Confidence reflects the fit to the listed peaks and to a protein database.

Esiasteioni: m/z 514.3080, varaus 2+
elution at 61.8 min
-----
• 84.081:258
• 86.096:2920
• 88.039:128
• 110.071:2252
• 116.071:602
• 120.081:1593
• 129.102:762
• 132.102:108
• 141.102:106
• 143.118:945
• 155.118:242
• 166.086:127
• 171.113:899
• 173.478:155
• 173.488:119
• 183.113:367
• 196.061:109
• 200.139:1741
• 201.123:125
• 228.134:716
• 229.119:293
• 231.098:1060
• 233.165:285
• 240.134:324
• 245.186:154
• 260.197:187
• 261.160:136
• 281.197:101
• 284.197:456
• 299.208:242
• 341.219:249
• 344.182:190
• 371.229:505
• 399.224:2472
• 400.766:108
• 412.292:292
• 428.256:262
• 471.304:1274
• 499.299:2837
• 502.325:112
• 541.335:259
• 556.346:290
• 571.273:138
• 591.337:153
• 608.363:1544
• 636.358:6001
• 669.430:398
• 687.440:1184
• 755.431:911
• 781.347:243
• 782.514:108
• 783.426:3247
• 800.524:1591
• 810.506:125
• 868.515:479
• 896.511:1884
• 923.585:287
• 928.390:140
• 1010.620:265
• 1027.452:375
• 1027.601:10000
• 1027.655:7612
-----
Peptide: RLASAHFIL (secure, 99%)
Mods: none
Elemental formula: C48H78N14O11
Calculated monoisotopic mass: 1026.5974 Da
Precursor mass error: +3.9 ppm
Share of listed intensity explained: 56%
Bonds covered: 4 of 8
From protein: Osteocrin (OSTN, P61366)
Position in protein: 5-13
Organism: Homo sapiens
Peak identities: 1027.601 (p), 636.358 (b6), 783.426 (b7), 86.096 (immonium L/I), 499.299 (b5), 110.071 (immonium H), 896.511 (b8), 120.081 (immonium F), 608.363 (a6), 471.304 (a5), 755.431 (a7), 868.515 (a8), 245.186 (y2), 132.102 (y1)
Looks chimeric with: NLIGKIEKL, charge 2, m/z 514.33; its peaks: 228.134 (b2), 260.197 (y2), 341.219 (b3), 502.325 (y4), 687.440 (y6), 800.524 (y7)

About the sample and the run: This one is from Homo sapiens. Conditions of this sample: run type: fraction series; strain: SK-N-MC expressing HLA-A*02:01; material: cells; health: Ewing sarcoma; treatment: untreated; extract: HLA class I peptides (bb7.2 immunoprecipitation); fraction: 7. Prep note: protease digestion skipped. Acquisition was done on Orbitrap Fusion.